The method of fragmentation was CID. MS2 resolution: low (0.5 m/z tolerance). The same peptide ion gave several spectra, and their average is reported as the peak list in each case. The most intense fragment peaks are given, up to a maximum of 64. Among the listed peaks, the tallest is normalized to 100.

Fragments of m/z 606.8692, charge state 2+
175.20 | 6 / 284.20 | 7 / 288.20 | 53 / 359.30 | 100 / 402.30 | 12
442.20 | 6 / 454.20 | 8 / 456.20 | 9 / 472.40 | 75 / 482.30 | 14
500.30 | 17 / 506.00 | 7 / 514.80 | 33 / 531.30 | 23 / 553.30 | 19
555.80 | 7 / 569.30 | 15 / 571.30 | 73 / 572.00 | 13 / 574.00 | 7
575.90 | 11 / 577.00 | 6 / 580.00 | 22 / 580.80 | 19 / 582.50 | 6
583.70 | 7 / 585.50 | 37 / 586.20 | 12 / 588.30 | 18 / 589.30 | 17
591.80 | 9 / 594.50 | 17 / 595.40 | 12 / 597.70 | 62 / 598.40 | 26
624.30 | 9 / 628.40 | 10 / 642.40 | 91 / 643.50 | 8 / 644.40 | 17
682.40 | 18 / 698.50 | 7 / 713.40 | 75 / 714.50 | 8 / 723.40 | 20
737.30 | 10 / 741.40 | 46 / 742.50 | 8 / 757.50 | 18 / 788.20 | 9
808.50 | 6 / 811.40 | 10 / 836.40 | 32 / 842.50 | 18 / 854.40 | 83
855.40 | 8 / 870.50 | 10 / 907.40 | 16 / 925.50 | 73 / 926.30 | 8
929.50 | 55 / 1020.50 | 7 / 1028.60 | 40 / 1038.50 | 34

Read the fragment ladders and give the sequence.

Precursor (2+) at m/z 606.8692: neutral mass 1211.724 Da.

y ladder (C-terminus first), start = water + proton (19.018):
y1 175.20: +156.18 = R
y2 288.20: +113.00 = L/I
y3 359.30: +71.10 = A
y4 472.40: +113.10 = L/I
y5 585.50: +113.10 = L/I
y6 642.40: +56.90 = G
y7 713.40: +71.00 = A
y8 842.50: +129.10 = E
y9 929.50: +87.00 = S
y10 1028.60: +99.10 = V
Subtracting the last y ion from MH+: 184.13 = perhaps A + L/I, or P + S (order unknown)

b ions in order from the N-terminus, measured from a proton (1.007):
b? 284.20: +283.19 = perhaps P + W (order unknown)
b? 500.30: +216.10 = perhaps C + L/I, or D + T, or E + S (order unknown)
b? 571.30: +71.00 = A
b? 628.40: +57.10 = G
b? 741.40: +113.00 = L/I
b? 854.40: +113.00 = L/I
b? 925.50: +71.10 = A
b? 1038.50: +113.00 = L/I
Difference between MH+ less water and the last b ion: 156.22 = R

That gives [184.13 Da]VSEAGLLALR; these steps do not settle the rest. Mass does not tell L from I, so L stands for either.

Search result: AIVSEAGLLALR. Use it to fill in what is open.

184.13 = AI (calculated 184.121)
Calculated mass 1211.724 Da; observed 1211.724 Da.

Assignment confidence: 99%
Explained peaks: 175.20 -> y1; 288.20 -> y2; 359.30 -> y3; 472.40 -> y4; 585.50 -> y5; 642.40 -> y6; 713.40 -> y7; 842.50 -> y8; 929.50 -> y9; 1028.60 -> y10; 514.80 -> y10^2+; 284.20 -> b3; 500.30 -> b5; 571.30 -> b6; 628.40 -> b7; 741.40 -> b8; 854.40 -> b9; 925.50 -> b10; 1038.50 -> b11; 482.30 -> b5-H2O; 553.30 -> b6-H2O; 723.40 -> b8-H2O; 1020.50 -> b11-H2O; 597.70 -> precursor-H2O^2+; 643.50 -> y6 isotope; 714.50 -> y7 isotope; 742.50 -> b8 isotope; 855.40 -> b9 isotope